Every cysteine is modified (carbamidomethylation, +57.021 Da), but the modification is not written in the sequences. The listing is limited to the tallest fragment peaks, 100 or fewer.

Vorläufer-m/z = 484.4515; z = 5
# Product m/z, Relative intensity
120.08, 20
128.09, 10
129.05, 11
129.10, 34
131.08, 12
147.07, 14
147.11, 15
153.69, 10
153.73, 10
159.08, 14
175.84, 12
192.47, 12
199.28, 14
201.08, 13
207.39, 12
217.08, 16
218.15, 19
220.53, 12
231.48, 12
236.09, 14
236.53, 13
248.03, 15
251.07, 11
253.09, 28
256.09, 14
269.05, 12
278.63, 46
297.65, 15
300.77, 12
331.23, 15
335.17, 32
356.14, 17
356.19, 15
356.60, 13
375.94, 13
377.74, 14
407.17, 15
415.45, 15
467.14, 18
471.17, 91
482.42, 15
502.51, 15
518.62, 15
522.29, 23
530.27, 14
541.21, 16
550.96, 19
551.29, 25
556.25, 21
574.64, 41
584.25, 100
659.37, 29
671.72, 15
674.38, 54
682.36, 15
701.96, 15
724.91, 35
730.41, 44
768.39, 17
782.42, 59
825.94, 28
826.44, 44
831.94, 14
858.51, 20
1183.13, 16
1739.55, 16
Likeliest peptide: AM[Oxidation]HDIIASDTFDKVKAEAQIAK
ID confidence: 99%
Modifications: oxidation on M2
Elemental formula: C105H172N28O35S
Calculated mass: 2417.2261 Da
Share of listed intensity explained: 58%
Bond coverage: 14 of 21
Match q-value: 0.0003
Observed mass: 2417.221 Da
Order taken from the database: A1-H3, F11-V14, E17-Q19
Explained peaks:
- F immonium, 120.08
- y1-H2O, 129.10
- int AS-CO, 131.08
- y1, 147.11
- int AS, 159.08
- int DT, 217.08
- y2, 218.15
- b4²⁺, 236.09
- int HD, 253.09
- y3, 331.23
- b3, 356.14
- b4-CH4SO, 407.17
- b4, 471.17
- y15³⁺, 550.96
- y15³⁺+i, 551.29
- a5, 556.25
- y16³⁺, 574.64
- b5, 584.25
- y6, 659.37
- y12²⁺, 674.38
- y13²⁺, 724.91
- y7, 730.41
- y14²⁺, 782.42
- y15²⁺, 825.94
- y15²⁺+i, 826.44
- y8, 858.51

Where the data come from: The sample analysed here came from Escherichia coli. Sample conditions: material: Fanconi anaemia monoubiquitin ligase complex; extract: SCX fractionation; fraction: SCX 25 to 28. The proteins were cleaved with trypsin. The data come from Q Exactive.